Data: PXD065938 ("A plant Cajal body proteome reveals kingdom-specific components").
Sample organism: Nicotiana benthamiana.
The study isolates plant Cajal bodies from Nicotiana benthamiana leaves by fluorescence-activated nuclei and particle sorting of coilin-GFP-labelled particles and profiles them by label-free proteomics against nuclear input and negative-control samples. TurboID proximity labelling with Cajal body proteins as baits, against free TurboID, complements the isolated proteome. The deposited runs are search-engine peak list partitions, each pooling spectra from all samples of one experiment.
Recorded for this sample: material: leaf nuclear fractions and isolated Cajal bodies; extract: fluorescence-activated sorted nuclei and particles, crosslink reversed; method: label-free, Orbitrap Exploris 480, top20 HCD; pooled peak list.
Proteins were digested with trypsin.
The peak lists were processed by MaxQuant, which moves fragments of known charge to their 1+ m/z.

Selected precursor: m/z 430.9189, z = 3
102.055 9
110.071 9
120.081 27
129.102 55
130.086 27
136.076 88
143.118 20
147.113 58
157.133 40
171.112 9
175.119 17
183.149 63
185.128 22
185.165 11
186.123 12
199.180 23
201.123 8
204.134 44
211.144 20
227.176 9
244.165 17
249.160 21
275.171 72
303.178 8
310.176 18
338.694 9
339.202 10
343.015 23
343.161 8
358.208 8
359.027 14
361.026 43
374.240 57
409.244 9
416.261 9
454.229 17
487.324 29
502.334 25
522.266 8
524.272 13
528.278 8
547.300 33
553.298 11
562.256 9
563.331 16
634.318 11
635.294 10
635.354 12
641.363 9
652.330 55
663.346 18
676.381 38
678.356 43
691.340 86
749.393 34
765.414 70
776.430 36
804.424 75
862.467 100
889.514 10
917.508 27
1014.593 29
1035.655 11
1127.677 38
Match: YIREELLVAGK (near certain)
Mods: none | Calculated monoisotopic mass: 1289.7343 Da | Matched intensity: 46% | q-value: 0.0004 | Stretches of unproven order: R3-E5
Peak identities:
136.076	imm(Y)
691.340	b5
804.424	b6
275.171	y3
147.113	y1
374.240	y4
129.102	y1-H2O
204.134	y2
1127.677	y10
776.430	a6
487.324	y5
1014.593	y9
917.508	b7
130.086	y1-NH3
249.160	a2
663.346	a5
244.165	y5^2+
186.123	y2-H2O
889.514	a7
102.055	imm(E)
528.278	internal-IREE